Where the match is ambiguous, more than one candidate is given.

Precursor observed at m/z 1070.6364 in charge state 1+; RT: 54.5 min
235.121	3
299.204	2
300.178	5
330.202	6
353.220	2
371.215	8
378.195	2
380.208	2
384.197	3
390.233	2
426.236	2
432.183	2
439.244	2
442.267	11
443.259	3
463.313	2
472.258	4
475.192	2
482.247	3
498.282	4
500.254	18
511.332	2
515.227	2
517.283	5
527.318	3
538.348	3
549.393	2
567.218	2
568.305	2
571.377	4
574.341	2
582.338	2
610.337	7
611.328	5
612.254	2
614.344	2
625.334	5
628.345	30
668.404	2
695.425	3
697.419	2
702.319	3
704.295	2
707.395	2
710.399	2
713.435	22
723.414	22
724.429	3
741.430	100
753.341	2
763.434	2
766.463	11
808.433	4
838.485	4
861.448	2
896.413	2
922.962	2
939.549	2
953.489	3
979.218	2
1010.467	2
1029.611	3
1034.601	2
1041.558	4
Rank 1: WLAEKLPTL
How sure: 99%
Mods: none | Elemental formula: C52H83N11O13 | Calculated monoisotopic mass: 1069.6172 Da | Bond coverage: 7 of 8 | Order not fixed by the main ion series: W1-L2
Peak labels: b2+ 300.178 | y3+ 330.202 | b3+ 371.215 | internal LAEK 442.267 | a4+ 472.258 | b4-H2O+ 482.247 | b4+ 500.254 | y5+ 571.377 | b5-H2O+ 610.337 | b5-NH3+ 611.328 | b5+ 628.345 | a6+ 713.435 | b6-H2O+ 723.414 | b6-H2O+ isotope 724.429 | b6+ 741.430 | b7+ 838.485 | b8+ 939.549

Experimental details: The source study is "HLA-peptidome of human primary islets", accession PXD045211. Species: Homo sapiens. These are peptides measured without any protease digest. The mass spectrometer used for acquisition was timsTOF SCP.